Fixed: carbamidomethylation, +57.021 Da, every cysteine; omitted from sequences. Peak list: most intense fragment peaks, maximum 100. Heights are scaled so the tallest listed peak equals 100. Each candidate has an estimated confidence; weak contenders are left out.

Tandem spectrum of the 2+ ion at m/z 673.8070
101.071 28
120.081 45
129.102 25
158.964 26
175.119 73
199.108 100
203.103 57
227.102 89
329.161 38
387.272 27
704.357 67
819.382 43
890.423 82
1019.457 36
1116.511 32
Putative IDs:
1. TEPEAN(deam)SDDVIR - 99%
Modifications: deamidation on N6
Chemical formula: C54H87N15O25
Theoretical neutral mass: 1345.5998 Da
Intensity explained: 79%
Bonds covered: 7 of 11
From protein: Coagulation factor X (F10, Q63207)
Residues: 220-231
Protein's organism: Rattus norvegicus
Neutral mass: 1345.599 Da
Residues the ladder does not order: T1-E2, S7-D9, V10-I11
Ion assignments: 175.12: y1; 387.27: y3; 704.36: y6; 819.38: y7; 890.42: y8; 1019.46: y9; 1116.51: y10; 203.10: a2; 199.11: internal-EP-CO; 227.10: internal-EP

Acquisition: The sample was obtained from Rattus norvegicus. Sample conditions: method: nanoLC-MS/MS, data-dependent acquisition, label-free. Enzyme: trypsin.